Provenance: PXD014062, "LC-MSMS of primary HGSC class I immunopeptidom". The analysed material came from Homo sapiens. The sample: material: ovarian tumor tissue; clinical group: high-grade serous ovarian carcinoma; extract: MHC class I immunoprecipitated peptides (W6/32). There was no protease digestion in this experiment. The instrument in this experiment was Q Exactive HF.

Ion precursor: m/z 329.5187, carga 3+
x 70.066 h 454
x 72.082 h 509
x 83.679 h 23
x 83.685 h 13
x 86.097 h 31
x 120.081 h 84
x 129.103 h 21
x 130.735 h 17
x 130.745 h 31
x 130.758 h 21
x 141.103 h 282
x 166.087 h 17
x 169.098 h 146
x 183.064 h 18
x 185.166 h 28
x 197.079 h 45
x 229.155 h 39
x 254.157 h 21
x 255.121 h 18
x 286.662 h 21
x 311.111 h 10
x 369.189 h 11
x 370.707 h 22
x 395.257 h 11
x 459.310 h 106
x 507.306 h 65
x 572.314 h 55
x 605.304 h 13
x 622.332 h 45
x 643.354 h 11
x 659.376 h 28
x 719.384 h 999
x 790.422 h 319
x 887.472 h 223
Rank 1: VPAPDRKGF (0.99)
Modifications: none
Precursor error: -0.2 ppm
Share of listed intensity explained: 85%
Bond coverage: 6 of 8
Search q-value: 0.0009
Stretches of unproven order: R6-G8
Marked peaks:
- 166.087: y1
- 507.306: y4
- 254.157: y4^2
- 622.332: y5
- 719.384: y6
- 790.422: y7
- 887.472: y8
- 605.304: y5-17
- 141.103: PA-28 internal
- 169.098: PA internal
- 369.189: PDR internal
- 70.066: immonium P
- 72.082: immonium V
- 120.081: immonium F